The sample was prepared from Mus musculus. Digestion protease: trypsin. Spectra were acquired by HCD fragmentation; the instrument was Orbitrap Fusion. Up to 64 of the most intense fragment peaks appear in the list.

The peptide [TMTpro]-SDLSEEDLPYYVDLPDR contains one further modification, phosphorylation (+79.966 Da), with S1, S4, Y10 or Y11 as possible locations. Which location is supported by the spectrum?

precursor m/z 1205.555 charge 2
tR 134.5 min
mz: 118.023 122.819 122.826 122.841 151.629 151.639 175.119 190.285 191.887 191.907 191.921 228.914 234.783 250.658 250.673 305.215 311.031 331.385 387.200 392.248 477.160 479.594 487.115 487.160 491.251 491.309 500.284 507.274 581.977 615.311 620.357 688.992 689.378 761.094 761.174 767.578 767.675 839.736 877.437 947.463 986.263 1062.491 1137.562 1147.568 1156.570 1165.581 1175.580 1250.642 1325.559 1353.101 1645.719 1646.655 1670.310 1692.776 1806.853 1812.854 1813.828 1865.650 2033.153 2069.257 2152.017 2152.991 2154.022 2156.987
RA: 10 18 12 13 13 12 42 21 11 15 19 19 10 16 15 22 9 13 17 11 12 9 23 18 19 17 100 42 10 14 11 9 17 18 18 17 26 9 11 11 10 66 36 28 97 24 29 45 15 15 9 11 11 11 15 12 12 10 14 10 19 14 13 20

site: S4 | peptide: [TMTpro]-SDLS[Phospho]EEDLPYYVDLPDR. Ion evidence (b(1)+ at 392.248, b(2)+ at 507.274 and b(3)+ at 620.357) fits S4, not S1. Agreement with y(9)+ at 1137.562 and y(10)+ at 1250.642 is found for S4 but not for Y10. When tested against y(7)+ at 877.437, y(9)+ at 1137.562 and y(10)+ at 1250.642, the placement at S4 holds and the placement at Y11 does not.

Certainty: confident
Labelled peaks: y(1)+ at 175.119 | cleaved tag at 305.215 | y(3)+ at 387.200 | b(1)+ at 392.248 | internal YVDL at 491.251 | y(4)+ at 500.284 | b(2)+ at 507.274 | y(5)+ at 615.311 | b(3)+ at 620.357 | b(4)-H3PO4+ at 689.378 | y(7)+ at 877.437 | b(6)-H3PO4+ at 947.463 | b(7)-H3PO4+ at 1062.491 | y(9)+ at 1137.562 | precursor-H3PO4++ at 1156.570 | b(8)-H3PO4+ at 1175.580 | y(10)+ at 1250.642 | y(14)-H3PO4+ at 1692.776 | b(13)-H3PO4+ at 1812.854